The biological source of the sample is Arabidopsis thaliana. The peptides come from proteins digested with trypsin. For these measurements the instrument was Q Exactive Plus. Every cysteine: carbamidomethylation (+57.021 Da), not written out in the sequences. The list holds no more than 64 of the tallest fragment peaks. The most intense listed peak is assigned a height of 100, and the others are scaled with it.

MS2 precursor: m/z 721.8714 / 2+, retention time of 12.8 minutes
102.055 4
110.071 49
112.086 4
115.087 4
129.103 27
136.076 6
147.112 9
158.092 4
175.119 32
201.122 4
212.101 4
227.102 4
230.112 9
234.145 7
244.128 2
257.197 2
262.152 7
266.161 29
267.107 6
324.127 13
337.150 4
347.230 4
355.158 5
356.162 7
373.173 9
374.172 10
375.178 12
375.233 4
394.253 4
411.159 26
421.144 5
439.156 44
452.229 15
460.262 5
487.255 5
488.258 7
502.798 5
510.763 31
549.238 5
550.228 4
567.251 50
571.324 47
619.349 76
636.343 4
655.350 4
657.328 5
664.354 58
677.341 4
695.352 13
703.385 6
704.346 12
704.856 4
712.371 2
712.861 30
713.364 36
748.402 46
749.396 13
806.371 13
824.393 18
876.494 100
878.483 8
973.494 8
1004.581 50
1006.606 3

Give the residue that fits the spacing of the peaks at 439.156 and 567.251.
gap=128.095; residue=lysine (K); residue mass=128.095

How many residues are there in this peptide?
It has 12 residues.

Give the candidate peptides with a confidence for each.
DGEHKKEPFLSR
ID confidence: 0.99

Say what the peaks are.
mz,ion
175.119,y1+
262.152,y2+
375.233,y3+
619.349,y5+
748.402,y6+
876.494,y7+
1004.581,y8+
502.798,y8++
571.324,y9++
664.354,y11++
439.156,b4+
567.251,b5+
695.352,b6+
824.393,b7+
158.092,y1-NH3+
655.350,y11-H2O++
421.144,b4-H2O+
549.238,b5-H2O+
550.228,b5-NH3+
677.341,b6-H2O+
806.371,b7-H2O+
411.159,a4+
712.861,parent-H2O++
713.364,parent-NH3++
201.122,internal LS
227.102,internal EP
257.197,internal KK
266.161,internal HK
267.107,internal EH
324.127,internal GEH
356.162,internal EPF-H2O
374.172,internal EPF
394.253,internal HKK
487.255,internal EPFL
102.055,imm. E
110.071,imm. H
112.086,imm. R-NH3